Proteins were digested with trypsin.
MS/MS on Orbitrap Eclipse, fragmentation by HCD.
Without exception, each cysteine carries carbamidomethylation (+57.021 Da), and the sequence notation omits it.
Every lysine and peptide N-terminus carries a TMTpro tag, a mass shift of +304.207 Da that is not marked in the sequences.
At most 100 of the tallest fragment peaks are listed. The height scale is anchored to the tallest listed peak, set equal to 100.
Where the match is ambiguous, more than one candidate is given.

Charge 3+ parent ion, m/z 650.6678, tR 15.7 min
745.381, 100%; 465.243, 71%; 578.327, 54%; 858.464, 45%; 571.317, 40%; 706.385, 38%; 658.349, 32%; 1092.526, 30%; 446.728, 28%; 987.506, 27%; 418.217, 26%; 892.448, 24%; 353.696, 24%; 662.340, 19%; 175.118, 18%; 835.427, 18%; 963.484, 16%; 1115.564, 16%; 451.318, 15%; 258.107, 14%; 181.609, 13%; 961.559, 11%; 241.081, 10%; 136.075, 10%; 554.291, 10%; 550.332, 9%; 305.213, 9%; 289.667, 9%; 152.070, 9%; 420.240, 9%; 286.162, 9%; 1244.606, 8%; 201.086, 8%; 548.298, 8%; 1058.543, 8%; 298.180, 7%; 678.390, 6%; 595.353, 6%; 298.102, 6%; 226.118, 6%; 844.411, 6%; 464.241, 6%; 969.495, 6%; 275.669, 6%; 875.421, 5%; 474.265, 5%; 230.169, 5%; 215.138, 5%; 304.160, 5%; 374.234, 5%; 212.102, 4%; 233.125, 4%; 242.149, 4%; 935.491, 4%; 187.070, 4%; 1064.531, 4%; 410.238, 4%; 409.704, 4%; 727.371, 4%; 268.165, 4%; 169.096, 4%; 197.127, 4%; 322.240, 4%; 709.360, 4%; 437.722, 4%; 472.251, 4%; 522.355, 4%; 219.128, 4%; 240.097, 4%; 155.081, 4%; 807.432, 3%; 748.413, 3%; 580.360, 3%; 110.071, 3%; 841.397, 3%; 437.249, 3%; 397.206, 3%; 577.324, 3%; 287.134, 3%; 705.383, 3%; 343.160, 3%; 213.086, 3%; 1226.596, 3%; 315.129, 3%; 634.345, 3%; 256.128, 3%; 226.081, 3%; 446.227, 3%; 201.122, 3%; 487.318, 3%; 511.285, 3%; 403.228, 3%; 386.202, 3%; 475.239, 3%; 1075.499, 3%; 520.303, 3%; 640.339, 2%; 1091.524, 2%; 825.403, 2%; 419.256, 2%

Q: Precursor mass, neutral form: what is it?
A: The calculation (m/z − 1.00728) × 3 returns 1948.982 Da.

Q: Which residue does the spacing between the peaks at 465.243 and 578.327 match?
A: The separation is 113.084, consistent with leucine or isoleucine (L/I) at residue mass 113.084.

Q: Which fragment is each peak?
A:
169.096  internal PA
175.118  y1
187.070  internal EG
201.086  internal AE
201.122  internal IS
240.097  internal QE-H2O
242.149  internal LQ
256.128  internal SPA
258.107  internal QE
268.165  internal PAV
286.162  y5++
287.134  y2-NH3
304.160  y2
305.213  whole tag
315.129  internal QEG
343.160  internal SSPA
386.202  y3-NH3
397.206  internal PAVE
403.228  y3
437.249  a1
465.243  b1
474.265  y4
550.332  a2
554.291  y5-NH3
571.317  y5
578.327  b2
640.339  y6-H2O
658.349  y6
678.390  a3
706.385  b3
727.371  y7-H2O
745.381  y7
807.432  a4
835.427  b4
858.464  y8
875.421  b5-NH3
892.448  b5
935.491  a6
963.484  b6
969.495  y9-H2O
987.506  y9
1058.543  y10
1064.531  a7
1075.499  b7-NH3
1092.526  b7
1115.564  y11
1226.596  y12-H2O
1244.606  y12

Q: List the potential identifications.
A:
1) CLQEGAEISSPAVER	firm

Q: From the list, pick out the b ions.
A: b1, b2, b3, b4, b5, b6 and b7.

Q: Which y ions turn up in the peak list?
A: y1, y2, y3, y4, y5, y6, y7, y8, y9, y10, y11 and y12.